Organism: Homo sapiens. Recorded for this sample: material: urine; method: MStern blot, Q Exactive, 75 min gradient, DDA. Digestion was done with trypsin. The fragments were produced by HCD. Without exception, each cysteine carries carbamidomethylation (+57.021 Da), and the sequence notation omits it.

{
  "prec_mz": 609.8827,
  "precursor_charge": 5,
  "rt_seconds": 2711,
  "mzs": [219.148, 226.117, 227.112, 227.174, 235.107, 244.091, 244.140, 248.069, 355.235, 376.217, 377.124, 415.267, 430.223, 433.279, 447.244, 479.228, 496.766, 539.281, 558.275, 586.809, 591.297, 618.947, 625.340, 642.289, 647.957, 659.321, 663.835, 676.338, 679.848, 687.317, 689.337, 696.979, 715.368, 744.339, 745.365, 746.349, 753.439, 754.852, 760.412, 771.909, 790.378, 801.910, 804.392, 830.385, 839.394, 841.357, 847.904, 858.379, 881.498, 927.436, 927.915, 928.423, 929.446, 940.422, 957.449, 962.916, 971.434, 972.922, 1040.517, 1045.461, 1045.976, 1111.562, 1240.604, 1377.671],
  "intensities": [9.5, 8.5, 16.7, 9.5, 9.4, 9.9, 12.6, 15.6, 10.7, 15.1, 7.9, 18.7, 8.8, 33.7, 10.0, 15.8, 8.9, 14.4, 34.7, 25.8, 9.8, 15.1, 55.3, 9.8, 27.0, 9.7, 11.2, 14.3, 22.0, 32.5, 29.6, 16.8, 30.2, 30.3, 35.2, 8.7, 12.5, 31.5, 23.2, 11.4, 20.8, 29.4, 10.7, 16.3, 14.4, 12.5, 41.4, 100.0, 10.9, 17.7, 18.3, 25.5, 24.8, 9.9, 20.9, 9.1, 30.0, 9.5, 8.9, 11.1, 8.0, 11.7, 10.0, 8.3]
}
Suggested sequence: SRWQEGNVFSCSVMHEALHNHYTQK - 70%; alternatively SRWQQ(+0.98)GNVFSCSVMHEALHNHYTQK - 20%
More than one peptide fits the precursor and some of the fragments.
Peak labels (first sequence): y5+++ 226.12, b2-NH3 227.11, FS internal 235.11, b2 244.14, SC internal 248.07, y3 376.22, b3 430.22, b8++ 479.23, y4 539.28, b4 558.28, y15+++ 618.95, y16+++ 647.96, a5 659.32, y5 676.34, b5 687.32, y11++ 689.34, y17+++ 696.98, b6 744.34, y12-NH3++ 746.35, y12++ 754.85, y6 790.38, y13++ 804.39, a7 830.39, y14-NH3++ 839.39, b7-NH3 841.36, y14++ 847.90, b7 858.38, y7 927.44, y15++ 927.92, y15++ iso1 928.42, b8-NH3 940.42, b8 957.45, y16-NH3++ 962.92, y16++ 971.43, y8 1040.52, y9 1111.56, y10 1240.60, y11 1377.67